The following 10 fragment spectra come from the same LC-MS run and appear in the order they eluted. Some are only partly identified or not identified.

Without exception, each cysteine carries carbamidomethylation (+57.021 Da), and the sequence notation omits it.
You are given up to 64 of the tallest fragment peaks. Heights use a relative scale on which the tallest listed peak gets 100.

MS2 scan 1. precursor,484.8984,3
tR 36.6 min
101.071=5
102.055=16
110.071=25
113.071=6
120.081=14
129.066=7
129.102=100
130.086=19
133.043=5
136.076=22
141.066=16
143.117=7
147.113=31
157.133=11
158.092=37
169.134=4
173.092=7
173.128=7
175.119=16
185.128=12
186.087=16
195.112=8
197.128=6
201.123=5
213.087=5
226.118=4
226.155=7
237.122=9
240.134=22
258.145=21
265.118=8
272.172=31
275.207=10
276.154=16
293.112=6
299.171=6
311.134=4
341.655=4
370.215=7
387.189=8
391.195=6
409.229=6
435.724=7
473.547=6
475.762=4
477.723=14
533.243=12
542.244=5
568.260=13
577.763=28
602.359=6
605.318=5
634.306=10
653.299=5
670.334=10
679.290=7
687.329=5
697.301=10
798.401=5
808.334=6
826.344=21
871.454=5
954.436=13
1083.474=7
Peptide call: TVNDVIGEGEYEK
Confidence: medium, 75%
Other candidates: -
Peak annotations:
y1 147.113
y2 276.154
y4 568.260
b2 201.123
y1-18 129.102
y1-17 130.086
y2-18 258.145
a2 173.128
E immonium 102.055
Y immonium 136.076

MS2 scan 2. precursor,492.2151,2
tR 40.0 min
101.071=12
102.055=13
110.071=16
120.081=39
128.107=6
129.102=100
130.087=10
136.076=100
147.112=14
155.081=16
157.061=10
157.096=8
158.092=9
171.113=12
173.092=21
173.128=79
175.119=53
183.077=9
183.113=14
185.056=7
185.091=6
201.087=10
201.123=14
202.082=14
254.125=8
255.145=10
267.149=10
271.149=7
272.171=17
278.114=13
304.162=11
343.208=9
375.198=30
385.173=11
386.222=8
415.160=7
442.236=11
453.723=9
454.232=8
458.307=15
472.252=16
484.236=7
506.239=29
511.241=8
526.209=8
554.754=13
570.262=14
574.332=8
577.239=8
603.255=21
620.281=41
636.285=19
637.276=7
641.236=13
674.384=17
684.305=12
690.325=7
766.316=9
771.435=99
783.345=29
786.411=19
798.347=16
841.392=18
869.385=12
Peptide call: EAYNMAER
Confidence: high, 98%
Other candidates: -
Peak annotations:
y1 175.119
y2 304.162
y3 375.198
y4 506.239
y5 620.281
y6 783.345
b2 201.087
y1-17 158.092
y5-17 603.255
y6-17 766.316
b2-18 183.077
a1 102.055
a2 173.092
Y immonium 136.076

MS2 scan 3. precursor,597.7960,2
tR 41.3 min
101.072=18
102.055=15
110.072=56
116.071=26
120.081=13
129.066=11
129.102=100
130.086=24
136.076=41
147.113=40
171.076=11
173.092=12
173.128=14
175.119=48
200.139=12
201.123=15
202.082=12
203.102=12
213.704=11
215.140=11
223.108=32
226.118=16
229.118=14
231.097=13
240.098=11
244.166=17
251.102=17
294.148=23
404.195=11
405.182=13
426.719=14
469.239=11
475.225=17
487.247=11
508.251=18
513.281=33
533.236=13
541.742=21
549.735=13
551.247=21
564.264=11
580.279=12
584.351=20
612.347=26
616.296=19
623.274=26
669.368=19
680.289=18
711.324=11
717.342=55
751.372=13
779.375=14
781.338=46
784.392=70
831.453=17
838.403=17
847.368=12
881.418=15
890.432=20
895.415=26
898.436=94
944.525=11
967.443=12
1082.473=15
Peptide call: no confident match

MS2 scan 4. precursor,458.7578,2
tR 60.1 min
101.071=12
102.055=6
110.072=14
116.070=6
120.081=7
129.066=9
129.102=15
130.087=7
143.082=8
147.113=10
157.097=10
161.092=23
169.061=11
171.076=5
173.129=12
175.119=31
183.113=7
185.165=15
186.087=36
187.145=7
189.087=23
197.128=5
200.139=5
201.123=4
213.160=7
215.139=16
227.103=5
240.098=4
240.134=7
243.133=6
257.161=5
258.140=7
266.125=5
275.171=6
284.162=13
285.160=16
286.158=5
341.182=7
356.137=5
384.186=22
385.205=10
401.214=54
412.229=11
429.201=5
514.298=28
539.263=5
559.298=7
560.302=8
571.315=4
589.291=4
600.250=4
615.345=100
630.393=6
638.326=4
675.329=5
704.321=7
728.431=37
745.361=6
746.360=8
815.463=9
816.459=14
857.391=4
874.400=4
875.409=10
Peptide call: TSITIPER
Confidence: high, 98%
Other candidates: -
Peak annotations:
y1 175.119
y3 401.214
y4 514.298
y5 615.345
y6 728.431
y7 815.463
b2 189.087
y3-17 384.186
b2-18 171.076
b3-18 284.162
b4-18 385.205
a2 161.092
internal SI-28 173.129
internal SI-18 183.113
internal IT-28 187.145
internal IT-18 197.128
internal SI 201.123
internal IT 215.139
internal PE 227.103
E immonium 102.055
Looks chimeric with: VGQVLEADFHQK, 3+, precursor 457.57. Ions: y1 147.113, b2 157.097, y2 275.171, y3 412.229, y4 559.298, y6 745.361, y7 874.400

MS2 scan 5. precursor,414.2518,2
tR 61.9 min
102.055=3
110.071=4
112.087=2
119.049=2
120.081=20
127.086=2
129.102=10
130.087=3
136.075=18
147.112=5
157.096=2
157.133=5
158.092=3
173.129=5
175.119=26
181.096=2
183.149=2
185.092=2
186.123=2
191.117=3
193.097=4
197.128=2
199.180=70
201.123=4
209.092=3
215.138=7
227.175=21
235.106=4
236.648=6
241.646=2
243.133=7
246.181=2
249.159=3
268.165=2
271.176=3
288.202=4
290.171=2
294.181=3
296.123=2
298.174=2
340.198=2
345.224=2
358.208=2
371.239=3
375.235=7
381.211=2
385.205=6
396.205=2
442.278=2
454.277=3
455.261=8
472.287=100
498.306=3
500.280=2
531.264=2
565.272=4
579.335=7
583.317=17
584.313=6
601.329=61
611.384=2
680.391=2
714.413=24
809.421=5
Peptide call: LLEPSLR
Confidence: low, 50%
Other candidates: IIEPSLR (low, 50%)
Mass alone cannot separate the I and L versions.
Peak annotations for the leading candidate:
y1 175.119
y2 288.202
y3 375.235
y4 472.287
y4(2+) 236.648
y5 601.329
y6 714.413
b2 227.175
y1-17 158.092
y2-17 271.176
y3-17 358.208
y4-18 454.277
y4-17 455.261
y5-18 583.317
a2 199.180
internal PS-28 157.096
internal SL-28 173.129
internal PS 185.092
internal SL 201.123
internal LE-28 215.138
internal LE 243.133
internal PSL 298.174
E immonium 102.055
R-17 immonium 112.087

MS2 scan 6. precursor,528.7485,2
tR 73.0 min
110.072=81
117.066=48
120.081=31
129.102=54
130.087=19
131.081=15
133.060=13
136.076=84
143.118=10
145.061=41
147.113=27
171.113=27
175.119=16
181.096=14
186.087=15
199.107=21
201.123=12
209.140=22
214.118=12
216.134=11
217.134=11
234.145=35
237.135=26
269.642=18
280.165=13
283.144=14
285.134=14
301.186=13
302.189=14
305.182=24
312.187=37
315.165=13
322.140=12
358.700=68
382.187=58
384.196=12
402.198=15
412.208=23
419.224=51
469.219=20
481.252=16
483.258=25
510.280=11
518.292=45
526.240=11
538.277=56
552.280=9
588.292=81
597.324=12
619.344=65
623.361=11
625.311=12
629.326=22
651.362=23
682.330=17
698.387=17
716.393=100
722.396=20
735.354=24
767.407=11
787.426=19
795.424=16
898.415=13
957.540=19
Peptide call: unassigned

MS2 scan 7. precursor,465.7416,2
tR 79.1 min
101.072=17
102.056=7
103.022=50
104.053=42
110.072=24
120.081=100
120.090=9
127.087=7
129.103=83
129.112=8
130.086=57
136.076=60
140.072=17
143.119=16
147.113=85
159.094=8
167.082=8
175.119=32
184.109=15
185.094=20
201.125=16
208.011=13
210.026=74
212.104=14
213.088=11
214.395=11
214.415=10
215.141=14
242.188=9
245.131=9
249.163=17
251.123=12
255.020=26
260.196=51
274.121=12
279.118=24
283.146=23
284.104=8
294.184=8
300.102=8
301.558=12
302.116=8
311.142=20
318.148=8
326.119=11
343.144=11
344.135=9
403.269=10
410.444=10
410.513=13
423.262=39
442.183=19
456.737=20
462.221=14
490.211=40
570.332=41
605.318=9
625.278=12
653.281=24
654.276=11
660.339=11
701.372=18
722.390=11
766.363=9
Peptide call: QTMFYLK
Confidence: fairly high, 95%
Other candidates: -
Peak annotations:
y1 147.113
y2 260.196
y3 423.262
y4 570.332
y5 701.372
y1-18 129.103
y1-17 130.086
y2-18 242.188
b2-18 212.104
b2-17 213.088
b3-18 343.144
b4-18 490.211
b5-18 653.281
b6-18 766.363
a1 101.072
p-18(2+) 456.737
internal MF-28 251.123
internal MF 279.118
internal FY-28 283.146
internal FY 311.142
internal MFY 442.183
M immonium 104.053
F immonium 120.081
Y immonium 136.076

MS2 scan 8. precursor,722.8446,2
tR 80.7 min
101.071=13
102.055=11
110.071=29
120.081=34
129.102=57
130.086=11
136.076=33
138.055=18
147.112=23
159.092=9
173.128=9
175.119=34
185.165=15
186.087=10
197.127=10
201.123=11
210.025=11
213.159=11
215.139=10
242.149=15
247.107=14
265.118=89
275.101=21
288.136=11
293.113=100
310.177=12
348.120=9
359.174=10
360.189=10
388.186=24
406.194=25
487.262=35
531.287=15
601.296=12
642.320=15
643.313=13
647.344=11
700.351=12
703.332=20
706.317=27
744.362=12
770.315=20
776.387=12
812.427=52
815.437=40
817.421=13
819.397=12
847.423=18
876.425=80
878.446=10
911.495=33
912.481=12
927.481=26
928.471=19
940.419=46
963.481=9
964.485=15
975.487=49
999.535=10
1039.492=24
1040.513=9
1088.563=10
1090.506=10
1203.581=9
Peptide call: EYIVGLTM(ox)EM(ox)AR
Confidence: medium, 75%
Other candidates: -
Peak annotations:
y1 175.119
y6 770.315
y8 940.419
y9 1039.492
b2 293.113
b3 406.194
y6-64 706.317
y7-64 819.397
y8-64 876.425
y9-64 975.487
b2-18 275.101
b3-18 388.186
a1 102.055
a2 265.118
internal EM(ox)A 348.120
Y immonium 136.076

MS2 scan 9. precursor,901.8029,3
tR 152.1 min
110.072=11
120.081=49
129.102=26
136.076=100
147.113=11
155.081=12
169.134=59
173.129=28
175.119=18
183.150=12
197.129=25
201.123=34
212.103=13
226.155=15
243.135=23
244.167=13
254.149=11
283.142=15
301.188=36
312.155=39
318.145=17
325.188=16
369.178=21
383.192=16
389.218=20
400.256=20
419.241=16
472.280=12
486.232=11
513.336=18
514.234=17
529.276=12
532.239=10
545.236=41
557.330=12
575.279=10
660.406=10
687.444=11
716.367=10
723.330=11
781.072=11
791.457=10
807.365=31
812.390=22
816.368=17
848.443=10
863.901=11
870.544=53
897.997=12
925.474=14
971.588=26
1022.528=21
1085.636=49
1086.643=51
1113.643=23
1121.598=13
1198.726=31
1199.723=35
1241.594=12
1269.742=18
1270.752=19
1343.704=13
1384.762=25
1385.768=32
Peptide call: not identified

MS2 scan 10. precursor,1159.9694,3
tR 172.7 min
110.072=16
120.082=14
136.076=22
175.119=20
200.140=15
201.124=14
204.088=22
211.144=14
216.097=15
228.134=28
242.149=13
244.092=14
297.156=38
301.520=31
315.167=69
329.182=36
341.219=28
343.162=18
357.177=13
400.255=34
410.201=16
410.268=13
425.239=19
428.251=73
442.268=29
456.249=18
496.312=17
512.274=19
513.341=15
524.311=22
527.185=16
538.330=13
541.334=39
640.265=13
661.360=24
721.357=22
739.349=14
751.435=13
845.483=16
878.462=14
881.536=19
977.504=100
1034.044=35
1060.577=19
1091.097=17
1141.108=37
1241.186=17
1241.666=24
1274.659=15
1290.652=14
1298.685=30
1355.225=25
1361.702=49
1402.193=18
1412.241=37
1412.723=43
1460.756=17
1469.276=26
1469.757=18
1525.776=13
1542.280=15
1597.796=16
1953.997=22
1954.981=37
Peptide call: unknown

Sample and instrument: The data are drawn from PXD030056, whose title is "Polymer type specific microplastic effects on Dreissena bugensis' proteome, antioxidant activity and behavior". Taxon: Dreissena rostriformis bugensis. Experimental condition: material: digestive gland. Proteins were digested with trypsin. The experiment used Q Exactive HF-X as its mass spectrometer.